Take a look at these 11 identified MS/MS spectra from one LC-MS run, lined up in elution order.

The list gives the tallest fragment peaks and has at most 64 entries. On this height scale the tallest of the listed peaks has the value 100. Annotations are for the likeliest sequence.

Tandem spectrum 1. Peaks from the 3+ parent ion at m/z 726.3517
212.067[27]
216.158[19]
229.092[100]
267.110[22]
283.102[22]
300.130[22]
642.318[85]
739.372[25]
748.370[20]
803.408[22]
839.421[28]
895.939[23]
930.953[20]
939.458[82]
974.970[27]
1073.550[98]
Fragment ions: 1073.550 -> y10+, 739.372 -> y14++, 803.408 -> y15++, 895.939 -> y17++, 939.458 -> y18++, 974.970 -> y19++, 229.092 -> b2+, 300.130 -> b3+, 930.953 -> y18-NH3++, 212.067 -> b2-NH3+, 283.102 -> b3-NH3+
ID: NNASNAQTTTTPVKNENGTSK [0.90]
Mods: none
Precursor mass error: -1.1 ppm
Explained intensity: 73%

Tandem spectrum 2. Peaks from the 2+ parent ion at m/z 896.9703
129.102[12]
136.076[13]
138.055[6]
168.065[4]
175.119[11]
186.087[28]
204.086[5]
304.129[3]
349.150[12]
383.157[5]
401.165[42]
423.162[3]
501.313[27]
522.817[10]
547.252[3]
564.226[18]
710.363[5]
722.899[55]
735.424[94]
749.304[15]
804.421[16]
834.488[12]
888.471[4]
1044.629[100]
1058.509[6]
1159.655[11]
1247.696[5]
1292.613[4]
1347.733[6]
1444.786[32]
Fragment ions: 175.119 -> y1+, 501.313 -> y4+, 735.424 -> y6+, 834.488 -> y7+, 1044.629 -> y9+, 522.817 -> y9++, 1159.655 -> y10+, 1347.733 -> y12+, 1444.786 -> y13+, 722.899 -> y13++, 804.421 -> y14++, 186.087 -> b2+, 349.150 -> b3+, 547.252 -> b5+, 749.304 -> b7+, 1058.509 -> b10+, 1292.613 -> b12+, 401.165 -> int PTSD, 136.076 -> Y immonium
ID: ANYPTSDPIVPHPTKR [0.99]
Mods: none
Precursor mass error: -0.4 ppm
Explained intensity: 88%

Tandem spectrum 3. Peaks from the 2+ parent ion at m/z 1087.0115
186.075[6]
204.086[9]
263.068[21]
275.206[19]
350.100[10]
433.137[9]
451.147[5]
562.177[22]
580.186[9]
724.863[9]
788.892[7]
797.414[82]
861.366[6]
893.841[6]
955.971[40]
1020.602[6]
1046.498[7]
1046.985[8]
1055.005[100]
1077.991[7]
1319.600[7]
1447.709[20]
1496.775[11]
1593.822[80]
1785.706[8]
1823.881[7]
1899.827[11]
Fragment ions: 275.206 -> y2+, 1496.775 -> y12+, 1593.822 -> y13+, 797.414 -> y13++, 1823.881 -> y15+, 955.971 -> y16++, 263.068 -> b2+, 350.100 -> b3+, 451.147 -> b4+, 580.186 -> b5+, 1785.706 -> b15+, 788.892 -> y13-NH3++, 433.137 -> b4-H2O+, 562.177 -> b5-H2O+, 1055.005 -> parent-CH4SO++, 1077.991 -> parent-H2O++
ID: M[Oxidation]DSTEPPYSEARFEEIKK [0.90]
Mods: oxidation on M1
Precursor mass error: +1.8 ppm
Explained intensity: 82%

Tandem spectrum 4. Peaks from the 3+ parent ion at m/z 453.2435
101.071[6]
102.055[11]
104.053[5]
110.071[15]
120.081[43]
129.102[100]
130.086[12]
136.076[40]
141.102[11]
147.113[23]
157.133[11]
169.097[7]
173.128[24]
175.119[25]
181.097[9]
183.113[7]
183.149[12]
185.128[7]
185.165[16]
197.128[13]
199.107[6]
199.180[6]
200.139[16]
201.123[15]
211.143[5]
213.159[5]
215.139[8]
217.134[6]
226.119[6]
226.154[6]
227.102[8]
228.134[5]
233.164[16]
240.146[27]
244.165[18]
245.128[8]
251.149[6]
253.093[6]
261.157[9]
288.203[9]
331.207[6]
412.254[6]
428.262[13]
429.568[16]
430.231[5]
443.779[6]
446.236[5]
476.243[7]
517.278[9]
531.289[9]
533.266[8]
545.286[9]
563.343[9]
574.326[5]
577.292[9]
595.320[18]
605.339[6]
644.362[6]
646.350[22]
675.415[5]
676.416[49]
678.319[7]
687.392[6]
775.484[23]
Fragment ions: 175.119 -> y1+, 331.207 -> y3+, 446.236 -> y4+, 574.326 -> y5+, 517.278 -> y9++, 595.320 -> y11++, 429.568 -> y12+++, 169.097 -> b2+, 226.119 -> b3+, 141.102 -> a2+, 101.071 -> Q immonium, 104.053 -> M immonium
ID: APGVSQMLKDGVR [0.90]
Mods: none
Precursor mass error: -7.1 ppm
Explained intensity: 14%

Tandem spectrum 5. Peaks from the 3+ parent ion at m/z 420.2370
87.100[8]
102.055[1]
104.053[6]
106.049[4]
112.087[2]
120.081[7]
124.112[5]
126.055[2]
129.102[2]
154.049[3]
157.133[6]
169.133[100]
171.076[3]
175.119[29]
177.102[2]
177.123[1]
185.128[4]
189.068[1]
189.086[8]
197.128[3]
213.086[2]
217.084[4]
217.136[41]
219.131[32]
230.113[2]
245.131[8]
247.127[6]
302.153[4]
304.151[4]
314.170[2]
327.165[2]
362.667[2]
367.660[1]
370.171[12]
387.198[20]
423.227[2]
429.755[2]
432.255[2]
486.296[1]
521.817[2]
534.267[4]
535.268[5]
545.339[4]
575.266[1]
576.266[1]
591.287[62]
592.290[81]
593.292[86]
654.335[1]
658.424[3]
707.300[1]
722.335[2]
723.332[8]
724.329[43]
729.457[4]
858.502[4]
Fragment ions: 432.255 -> y3+, 545.339 -> y4+, 658.424 -> y5+, 729.457 -> y6+, 858.502 -> y7+, 429.755 -> y7++, 486.296 -> y8++, 521.817 -> y9++, 217.084 -> b2+, 129.102 -> y1-H2O+, 189.086 -> a2+, 102.055 -> E immonium, 112.087 -> R-NH3 immonium
ID: SEALEALIERK [0.90]
Mods: none
Precursor mass error: -2.9 ppm
Explained intensity: 6%

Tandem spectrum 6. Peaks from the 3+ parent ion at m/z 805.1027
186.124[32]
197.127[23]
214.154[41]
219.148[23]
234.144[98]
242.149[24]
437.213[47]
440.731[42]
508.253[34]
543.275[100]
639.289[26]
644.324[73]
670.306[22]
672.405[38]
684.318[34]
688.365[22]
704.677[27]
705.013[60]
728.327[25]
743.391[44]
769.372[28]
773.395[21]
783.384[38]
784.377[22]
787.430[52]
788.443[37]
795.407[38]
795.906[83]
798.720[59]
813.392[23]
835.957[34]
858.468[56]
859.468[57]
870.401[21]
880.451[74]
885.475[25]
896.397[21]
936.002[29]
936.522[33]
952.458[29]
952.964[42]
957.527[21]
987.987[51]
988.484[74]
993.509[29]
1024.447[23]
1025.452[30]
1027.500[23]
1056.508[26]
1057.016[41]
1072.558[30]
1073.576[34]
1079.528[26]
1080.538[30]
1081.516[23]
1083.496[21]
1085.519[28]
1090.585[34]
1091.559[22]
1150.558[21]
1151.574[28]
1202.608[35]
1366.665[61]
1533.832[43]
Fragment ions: 234.144 -> y2+, 543.275 -> y5+, 644.324 -> y6+, 743.391 -> y7+, 880.451 -> y8+, 440.731 -> y8++, 684.318 -> b6+, 783.384 -> b7+, 1533.832 -> b14+, 835.957 -> b15++, 885.475 -> b16++, 936.002 -> b17++, 1090.585 -> b20++, 219.148 -> a2+
ID: VFNEGHVKPDIALIHVTPPDSK [0.90]
Mods: none
Precursor mass error: +2.5 ppm
Explained intensity: 29%

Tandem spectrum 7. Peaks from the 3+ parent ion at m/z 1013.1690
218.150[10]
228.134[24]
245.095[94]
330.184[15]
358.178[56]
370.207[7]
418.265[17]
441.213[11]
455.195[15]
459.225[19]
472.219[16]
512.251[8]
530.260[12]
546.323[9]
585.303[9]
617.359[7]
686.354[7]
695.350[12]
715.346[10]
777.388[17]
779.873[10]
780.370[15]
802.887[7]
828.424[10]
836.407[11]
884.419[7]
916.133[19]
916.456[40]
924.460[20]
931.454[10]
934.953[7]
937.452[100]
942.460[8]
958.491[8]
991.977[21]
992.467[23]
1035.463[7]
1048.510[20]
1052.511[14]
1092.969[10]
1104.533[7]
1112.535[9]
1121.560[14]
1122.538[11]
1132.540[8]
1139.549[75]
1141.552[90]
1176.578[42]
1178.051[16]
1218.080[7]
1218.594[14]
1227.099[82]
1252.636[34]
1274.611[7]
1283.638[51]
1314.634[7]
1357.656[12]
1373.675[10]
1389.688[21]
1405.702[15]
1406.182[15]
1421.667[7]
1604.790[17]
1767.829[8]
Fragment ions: 218.150 -> y2+, 418.265 -> y4+, 546.323 -> y5+, 617.359 -> y6+, 777.388 -> y7+, 924.460 -> y8+, 1052.511 -> y9+, 1139.549 -> y10+, 1252.636 -> y11+, 1389.688 -> y12+, 695.350 -> y12++, 1604.790 -> y14+, 802.887 -> y14++, 1767.829 -> y15+, 884.419 -> y15++, 934.953 -> y16++, 991.977 -> y17++, 1048.510 -> y18++, 1112.535 -> y19++, 1176.578 -> y21++, 1227.099 -> y22++, 1283.638 -> y23++, 1405.702 -> y25++, 937.452 -> y25+++, 228.134 -> b2+, 472.219 -> b4+, 585.303 -> b5+, 686.354 -> b6+, 942.460 -> b9+, 1121.560 -> y10-H2O+, 1122.538 -> y10-NH3+, 1132.540 -> y20-NH3++, 1218.080 -> y22-H2O++, 1218.594 -> y22-NH3++, 1274.611 -> y23-H2O++, 1373.675 -> y25-CH4SO++, 455.195 -> b4-NH3+, 245.095 -> int PM[Oxidation], 358.178 -> int PM[Oxidation]I, 370.207 -> int AGQI, 459.225 -> int PM[Oxidation]IT, 530.260 -> int PM[Oxidation]ITA
ID: LNPM[Oxidation]ITAGQINTYSQHISQFC[Carbamidomethyl]AQSLAK [0.99]
Mods: oxidation on M4 and carbamidomethylation on C21
Precursor mass error: +1.8 ppm
Explained intensity: 73%

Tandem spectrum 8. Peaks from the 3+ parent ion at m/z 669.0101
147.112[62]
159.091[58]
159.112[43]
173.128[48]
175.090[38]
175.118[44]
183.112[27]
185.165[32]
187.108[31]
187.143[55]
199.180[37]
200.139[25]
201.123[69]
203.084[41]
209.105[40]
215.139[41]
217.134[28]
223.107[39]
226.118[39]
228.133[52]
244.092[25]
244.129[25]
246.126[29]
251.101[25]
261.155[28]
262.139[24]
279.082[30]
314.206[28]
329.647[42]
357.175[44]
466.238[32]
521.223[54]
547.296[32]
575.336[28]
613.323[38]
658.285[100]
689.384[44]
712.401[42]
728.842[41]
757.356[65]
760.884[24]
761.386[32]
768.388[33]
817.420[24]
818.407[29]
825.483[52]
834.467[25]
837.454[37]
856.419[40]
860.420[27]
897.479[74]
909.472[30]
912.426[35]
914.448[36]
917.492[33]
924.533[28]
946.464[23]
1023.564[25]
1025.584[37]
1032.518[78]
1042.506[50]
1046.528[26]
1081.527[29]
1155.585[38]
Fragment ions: 147.112 -> y1+, 262.139 -> y2+, 575.336 -> y5+, 689.384 -> y6+, 917.492 -> y8+, 1032.518 -> y9+, 768.388 -> y13++, 946.464 -> y16++, 228.133 -> b2+, 357.175 -> b3+, 860.420 -> b7+, 244.129 -> y2-H2O+, 200.139 -> a2+, 314.206 -> int SLL
ID: INEIKM[Oxidation]DIDDLNSLLDK [0.99]
Mods: oxidation on M6
Precursor mass error: -0.0 ppm
Explained intensity: 21%

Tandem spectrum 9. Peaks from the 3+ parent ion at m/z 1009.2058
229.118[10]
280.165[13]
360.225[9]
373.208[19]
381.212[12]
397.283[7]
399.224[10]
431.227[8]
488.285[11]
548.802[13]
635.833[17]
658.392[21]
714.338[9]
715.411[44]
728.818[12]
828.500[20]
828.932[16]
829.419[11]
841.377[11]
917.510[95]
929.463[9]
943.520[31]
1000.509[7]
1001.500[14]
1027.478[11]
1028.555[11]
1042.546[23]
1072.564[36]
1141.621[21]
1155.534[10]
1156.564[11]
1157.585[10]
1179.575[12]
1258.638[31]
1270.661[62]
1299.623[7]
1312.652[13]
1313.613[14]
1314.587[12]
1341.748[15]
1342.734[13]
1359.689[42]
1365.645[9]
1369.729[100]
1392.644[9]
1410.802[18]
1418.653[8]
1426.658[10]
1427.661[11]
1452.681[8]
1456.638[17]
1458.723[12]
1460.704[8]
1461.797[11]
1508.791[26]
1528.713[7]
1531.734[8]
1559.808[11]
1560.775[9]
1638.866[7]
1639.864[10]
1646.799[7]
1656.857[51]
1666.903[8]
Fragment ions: 360.225 -> y3+, 488.285 -> y4+, 658.392 -> y6+, 715.411 -> y7+, 828.500 -> y8+, 943.520 -> y9+, 1072.564 -> y10+, 1258.638 -> y11+, 1359.689 -> y12+, 1559.808 -> y14+, 1656.857 -> y15+, 828.932 -> y15++, 929.463 -> b9+, 1042.546 -> b10+, 1141.621 -> b11+, 1270.661 -> b12+, 635.833 -> b12++, 1369.729 -> b13+, 1666.903 -> b16+, 229.118 -> int VE, 399.224 -> int PTVT
ID: SSPSALRETIVEVPTVTWEDIGGLQNVK [0.90]
Mods: none
Precursor mass error: +6.2 ppm
Explained intensity: 51%

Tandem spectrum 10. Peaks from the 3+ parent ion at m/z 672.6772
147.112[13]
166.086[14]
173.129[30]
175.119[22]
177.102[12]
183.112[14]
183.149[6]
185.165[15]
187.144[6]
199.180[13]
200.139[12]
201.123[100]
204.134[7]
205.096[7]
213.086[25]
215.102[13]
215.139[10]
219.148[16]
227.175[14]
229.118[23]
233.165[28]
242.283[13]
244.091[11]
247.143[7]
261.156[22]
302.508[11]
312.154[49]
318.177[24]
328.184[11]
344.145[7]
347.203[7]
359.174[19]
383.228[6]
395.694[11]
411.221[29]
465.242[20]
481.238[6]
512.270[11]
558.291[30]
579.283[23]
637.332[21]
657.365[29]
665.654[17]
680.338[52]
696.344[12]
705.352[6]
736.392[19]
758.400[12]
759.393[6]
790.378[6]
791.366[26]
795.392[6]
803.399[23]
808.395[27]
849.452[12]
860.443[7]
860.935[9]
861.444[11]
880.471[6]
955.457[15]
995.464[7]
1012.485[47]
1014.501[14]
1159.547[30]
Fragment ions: 147.112 -> y1+, 204.134 -> y2+, 261.156 -> y3+, 318.177 -> y4+, 465.242 -> y5+, 579.283 -> y6+, 680.338 -> y7+, 808.395 -> y8+, 955.457 -> y9+, 1012.485 -> y10+, 1159.547 -> y11+, 201.123 -> b2+, 512.270 -> b5+, 758.400 -> b7+, 790.378 -> y8-H2O+, 791.366 -> y8-NH3+, 395.694 -> y8-H2O++, 995.464 -> y10-NH3+, 183.112 -> b2-H2O+, 173.129 -> a2+, 177.102 -> int FG-CO, 205.096 -> int FG, 213.086 -> int PD, 215.102 -> int DV, 219.148 -> int VF-CO, 247.143 -> int VF, 312.154 -> int PDV, 411.221 -> int PDVV, 558.291 -> int PDVVF
ID: VTPDVVFVFGFQTNFGGGK [0.99]
Mods: none
Precursor mass error: -2.7 ppm
Explained intensity: 60%

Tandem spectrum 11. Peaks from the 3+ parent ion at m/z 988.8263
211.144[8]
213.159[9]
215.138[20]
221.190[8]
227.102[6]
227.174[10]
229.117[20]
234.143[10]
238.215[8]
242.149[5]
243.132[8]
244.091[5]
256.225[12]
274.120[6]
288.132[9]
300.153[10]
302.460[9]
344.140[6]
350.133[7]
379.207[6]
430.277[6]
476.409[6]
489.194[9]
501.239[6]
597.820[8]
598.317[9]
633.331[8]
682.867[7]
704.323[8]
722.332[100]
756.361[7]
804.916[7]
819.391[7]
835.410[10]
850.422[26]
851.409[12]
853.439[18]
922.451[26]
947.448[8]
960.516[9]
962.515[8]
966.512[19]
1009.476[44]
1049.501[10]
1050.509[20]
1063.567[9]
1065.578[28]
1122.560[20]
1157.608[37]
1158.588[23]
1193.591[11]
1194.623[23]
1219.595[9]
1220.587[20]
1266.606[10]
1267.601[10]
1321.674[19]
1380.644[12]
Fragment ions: 234.143 -> y2+, 722.332 -> y6+, 835.410 -> y7+, 922.451 -> y8+, 1009.476 -> y9+, 1122.560 -> y10+, 1193.591 -> y11+, 850.422 -> y15++, 853.439 -> b7+, 966.512 -> b8+, 1065.578 -> b9+, 1194.623 -> b10+, 597.820 -> b10++, 633.331 -> b11++, 682.867 -> b12++, 804.916 -> b14++, 704.323 -> y6-H2O+, 211.144 -> int IP, 213.159 -> int VL, 227.102 -> int PE, 229.117 -> int EV, 300.153 -> int VEA, 344.140 -> int VDE, 350.133 -> int GYE, 489.194 -> int PEFD, 598.317 -> b10++ isotope
ID: KGYEVLYLVEAVDEYALSSIPEFDSK [0.99]
Mods: none
Precursor mass error: -4.1 ppm
Explained intensity: 56%

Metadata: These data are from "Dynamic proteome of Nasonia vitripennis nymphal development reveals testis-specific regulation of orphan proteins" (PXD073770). Species sampled: Nasonia vitripennis. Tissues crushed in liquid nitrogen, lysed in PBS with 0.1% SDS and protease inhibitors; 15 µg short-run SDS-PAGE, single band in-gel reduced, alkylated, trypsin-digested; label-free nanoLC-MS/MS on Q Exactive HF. The enzyme used for digestion was trypsin. Instrument | Q Exactive HF.